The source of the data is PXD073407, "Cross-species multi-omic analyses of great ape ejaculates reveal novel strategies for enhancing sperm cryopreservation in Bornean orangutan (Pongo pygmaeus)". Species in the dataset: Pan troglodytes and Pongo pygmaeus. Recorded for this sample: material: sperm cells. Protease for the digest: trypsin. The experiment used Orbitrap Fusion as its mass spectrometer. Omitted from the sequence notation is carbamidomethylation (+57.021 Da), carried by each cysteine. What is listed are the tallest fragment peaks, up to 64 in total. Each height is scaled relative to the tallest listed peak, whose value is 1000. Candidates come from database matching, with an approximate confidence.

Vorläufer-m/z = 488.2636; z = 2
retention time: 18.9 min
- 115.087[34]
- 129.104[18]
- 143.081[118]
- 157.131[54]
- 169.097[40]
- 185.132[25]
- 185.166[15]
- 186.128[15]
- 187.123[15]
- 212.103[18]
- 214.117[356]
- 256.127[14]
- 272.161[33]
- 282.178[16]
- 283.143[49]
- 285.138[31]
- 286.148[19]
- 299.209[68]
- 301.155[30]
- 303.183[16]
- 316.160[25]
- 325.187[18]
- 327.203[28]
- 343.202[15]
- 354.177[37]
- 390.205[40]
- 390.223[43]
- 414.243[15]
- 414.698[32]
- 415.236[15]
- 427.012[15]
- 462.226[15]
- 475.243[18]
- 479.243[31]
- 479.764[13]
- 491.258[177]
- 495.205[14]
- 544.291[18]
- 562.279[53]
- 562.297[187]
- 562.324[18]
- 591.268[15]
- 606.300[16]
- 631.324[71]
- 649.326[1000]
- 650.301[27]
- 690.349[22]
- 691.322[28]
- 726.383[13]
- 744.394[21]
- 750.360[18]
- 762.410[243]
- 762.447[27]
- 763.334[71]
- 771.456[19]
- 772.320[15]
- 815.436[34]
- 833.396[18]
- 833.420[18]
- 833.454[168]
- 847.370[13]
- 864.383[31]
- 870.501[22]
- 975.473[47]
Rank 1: AAALSATSAGR
How sure: almost certain, 99%
PTMs: none; Formula: C39H70N14O15; Calculated monoisotopic mass: 974.5145 Da; Precursor mass error: -1.9 ppm; Intensity explained: 71%; Precursor neutral mass: 974.513 Da; Residues the ladder does not order: G10-R11
Fragment ions: 303.183: y3, 390.205: y4, 491.258: y5, 562.297: y6, 649.326: y7, 762.410: y8, 833.454: y9, 143.081: b2, 214.117: b3, 327.203: b4, 414.243: b5, 744.394: b9, 286.148: y3-NH3, 544.291: y6-H2O, 631.324: y7-H2O, 316.160: y7-H2O²⁺, 815.436: y9-H2O, 726.383: b9-H2O, 115.087: a2, 299.209: a4, 272.161: internal ALS